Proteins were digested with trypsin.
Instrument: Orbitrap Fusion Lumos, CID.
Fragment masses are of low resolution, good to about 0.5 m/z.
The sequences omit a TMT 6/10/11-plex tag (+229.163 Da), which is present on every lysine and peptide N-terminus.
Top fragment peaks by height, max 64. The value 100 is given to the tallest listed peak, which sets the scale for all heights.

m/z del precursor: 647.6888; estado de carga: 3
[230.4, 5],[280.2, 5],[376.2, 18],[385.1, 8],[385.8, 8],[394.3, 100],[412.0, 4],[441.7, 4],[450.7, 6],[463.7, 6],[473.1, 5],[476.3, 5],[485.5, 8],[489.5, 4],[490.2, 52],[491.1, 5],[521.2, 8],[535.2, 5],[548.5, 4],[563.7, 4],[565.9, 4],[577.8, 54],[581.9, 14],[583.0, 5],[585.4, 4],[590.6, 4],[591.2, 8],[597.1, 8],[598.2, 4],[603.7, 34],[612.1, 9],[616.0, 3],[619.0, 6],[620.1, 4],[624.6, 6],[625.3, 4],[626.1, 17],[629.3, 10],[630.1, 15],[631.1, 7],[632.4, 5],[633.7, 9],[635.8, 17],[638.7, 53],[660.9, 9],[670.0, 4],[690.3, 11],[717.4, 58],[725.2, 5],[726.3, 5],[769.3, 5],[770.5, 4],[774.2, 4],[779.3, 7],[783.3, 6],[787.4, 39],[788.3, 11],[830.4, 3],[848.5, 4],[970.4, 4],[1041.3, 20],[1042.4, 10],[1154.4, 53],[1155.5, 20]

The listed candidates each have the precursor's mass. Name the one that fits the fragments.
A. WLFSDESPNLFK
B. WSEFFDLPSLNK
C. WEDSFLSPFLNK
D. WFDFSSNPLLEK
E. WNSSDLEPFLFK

B

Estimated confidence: high, 99%
Peak assignments: 376.2 is y1, 394.3 is y5²⁺, 450.7 is y6²⁺, 490.2 is y2, 491.1 is y2 isotope, 521.2 is b6²⁺, 577.8 is b7²⁺, 581.9 is y8²⁺, 626.1 is b8²⁺, 660.9 is b9-H2O²⁺, 690.3 is y4, 717.4 is b10-H2O²⁺, 779.3 is b4, 783.3 is b11²⁺, 787.4 is y5, 788.3 is y5 isotope, 1041.3 is b6, 1042.4 is b6 isotope, 1154.4 is b7, 1155.5 is b7 isotope